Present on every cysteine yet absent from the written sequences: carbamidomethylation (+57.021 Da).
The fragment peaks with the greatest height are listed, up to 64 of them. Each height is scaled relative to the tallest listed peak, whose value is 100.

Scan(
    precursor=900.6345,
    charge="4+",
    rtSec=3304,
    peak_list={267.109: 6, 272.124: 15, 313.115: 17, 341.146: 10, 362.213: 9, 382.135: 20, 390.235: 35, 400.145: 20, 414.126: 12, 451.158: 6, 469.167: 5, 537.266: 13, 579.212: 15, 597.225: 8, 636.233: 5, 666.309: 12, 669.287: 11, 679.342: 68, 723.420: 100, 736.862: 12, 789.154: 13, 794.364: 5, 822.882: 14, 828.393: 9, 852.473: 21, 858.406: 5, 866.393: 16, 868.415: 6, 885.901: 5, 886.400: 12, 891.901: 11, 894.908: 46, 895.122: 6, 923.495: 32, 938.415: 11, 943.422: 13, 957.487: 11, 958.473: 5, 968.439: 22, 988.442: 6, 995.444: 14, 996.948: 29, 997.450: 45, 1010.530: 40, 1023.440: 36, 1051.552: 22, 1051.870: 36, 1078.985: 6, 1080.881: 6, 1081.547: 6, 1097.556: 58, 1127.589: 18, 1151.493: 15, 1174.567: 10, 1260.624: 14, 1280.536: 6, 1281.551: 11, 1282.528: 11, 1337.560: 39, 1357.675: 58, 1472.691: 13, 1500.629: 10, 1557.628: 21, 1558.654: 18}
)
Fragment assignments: y4 (390.235), y7 (723.420), y7++ (362.213), y8 (852.473), y9 (923.495), y10 (1010.530), y11 (1097.556), y12 (1260.624), y13 (1357.675), y13++ (679.342), y14 (1472.691), y14++ (736.862), y15++ (794.364), y16++ (822.882), y17++ (866.393), y18++ (894.908), y19++ (968.439), y20++ (996.948), y18-H2O++ (885.901), y18-NH3++ (886.400), y20-NH3++ (988.442), y20++ 13C (997.450)
Putative IDs: {"[+42.0106]-QGSGSSQPMEVQEGYGFGSGDDPYSSAEPHVSGVK": "fairly high"}
Elemental formula: C152H223N41O59S; Calculated monoisotopic mass: 3598.5431 Da; Precursor mass error: -9.5 ppm; Intensity explained: 55%; Bonds covered: 15 of 34; Protein: Transcription intermediary factor 1-beta (TRIM28, Q13263); Residues: 435-469; Protein's organism: Homo sapiens; Neutral mass: 3598.509 Da; Order taken from the database: Q1-Y15, P29-V31, S32-K35

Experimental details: Species sampled: Homo sapiens. The sample: strain: U2OS; treatment: hydroxyurea; time: 2 h; extract: His10-SUMO-2 conjugate purification (denaturing). Digestion of the proteins employed trypsin. Fragmentation type: HCD.